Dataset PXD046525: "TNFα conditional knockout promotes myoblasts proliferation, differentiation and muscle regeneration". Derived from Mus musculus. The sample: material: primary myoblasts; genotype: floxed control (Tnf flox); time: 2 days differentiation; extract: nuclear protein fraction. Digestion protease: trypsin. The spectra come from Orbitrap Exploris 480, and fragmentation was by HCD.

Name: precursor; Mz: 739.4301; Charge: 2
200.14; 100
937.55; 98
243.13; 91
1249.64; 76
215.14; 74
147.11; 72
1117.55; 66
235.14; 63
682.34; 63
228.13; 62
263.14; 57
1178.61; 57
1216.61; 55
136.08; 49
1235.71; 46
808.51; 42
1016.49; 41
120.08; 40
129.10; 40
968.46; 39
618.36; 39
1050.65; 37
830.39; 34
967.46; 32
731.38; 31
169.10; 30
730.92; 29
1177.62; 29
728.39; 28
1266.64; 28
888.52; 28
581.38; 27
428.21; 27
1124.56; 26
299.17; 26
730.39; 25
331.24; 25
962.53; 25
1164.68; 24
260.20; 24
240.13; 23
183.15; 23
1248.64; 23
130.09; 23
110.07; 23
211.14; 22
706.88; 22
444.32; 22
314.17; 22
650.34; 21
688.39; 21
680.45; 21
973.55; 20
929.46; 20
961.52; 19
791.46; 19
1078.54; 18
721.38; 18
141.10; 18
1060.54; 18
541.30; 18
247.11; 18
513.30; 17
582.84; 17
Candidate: LEANLEQVHLALK, 90%
Calculated monoisotopic mass: 1476.8300 Da
Precursor mass error: +10.6 ppm
Share of listed intensity explained: 37%
Bonds covered: 11 of 12
Neutral mass: 1476.846 Da
Matched peaks: 937.55 y8; 243.13 b2; 215.14 a2; 147.11 y1; 1235.71 y11; 808.51 y7; 129.10 y1-H2O; 618.36 y11^2; 730.92 parent-NH3^2; 581.38 y5; 428.21 b4; 299.17 int ANL; 331.24 y3; 1164.68 y10; 260.20 y2; 130.09 y1-NH3; 110.07 imm H; 444.32 y4; 314.17 b3; 680.45 y6; 541.30 b5; 513.30 a5; 582.84 y10^2